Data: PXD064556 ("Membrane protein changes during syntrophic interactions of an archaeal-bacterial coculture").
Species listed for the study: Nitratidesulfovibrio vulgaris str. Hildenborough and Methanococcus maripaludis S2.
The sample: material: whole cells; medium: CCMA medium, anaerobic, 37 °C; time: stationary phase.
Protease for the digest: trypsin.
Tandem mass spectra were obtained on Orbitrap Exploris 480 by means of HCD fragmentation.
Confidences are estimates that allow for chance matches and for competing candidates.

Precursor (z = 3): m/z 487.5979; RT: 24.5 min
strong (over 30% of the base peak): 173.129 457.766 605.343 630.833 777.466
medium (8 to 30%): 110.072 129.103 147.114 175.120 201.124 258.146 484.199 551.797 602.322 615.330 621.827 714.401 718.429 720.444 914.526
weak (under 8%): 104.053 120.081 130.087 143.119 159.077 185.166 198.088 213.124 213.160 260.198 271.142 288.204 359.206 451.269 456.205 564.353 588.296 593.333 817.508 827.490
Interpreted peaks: 175.120: y1; 288.204: y2; 451.269: y3; 564.353: y4; 720.444: y6; 777.466: y7; 914.526: y8; 457.766: y8++; 551.797: y10++; 602.322: y11++; 630.833: y12++; 201.124: b2; 258.146: b3; 621.827: y12-H2O++; 173.129: a2; 159.077: int. GT; 185.166: int. VI-CO; 213.160: int. VI; 104.053: immonium M; 110.072: immonium H
Best hit: SLGTGMHGGVIYIR
Est. probability: 0.99
Not ruled out: n/a
Modified residues: none | Elemental formula: C64H105N19O18S | Theoretical neutral mass: 1459.7606 Da | Precursor mass error: +7.7 ppm | Share of listed intensity explained: 70% | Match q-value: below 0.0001 | Organism: Nitratidesulfovibrio vulgaris | Measured neutral mass: 1459.772 Da | Residues the ladder does not order: S1-L2, G5-M6, G9-V10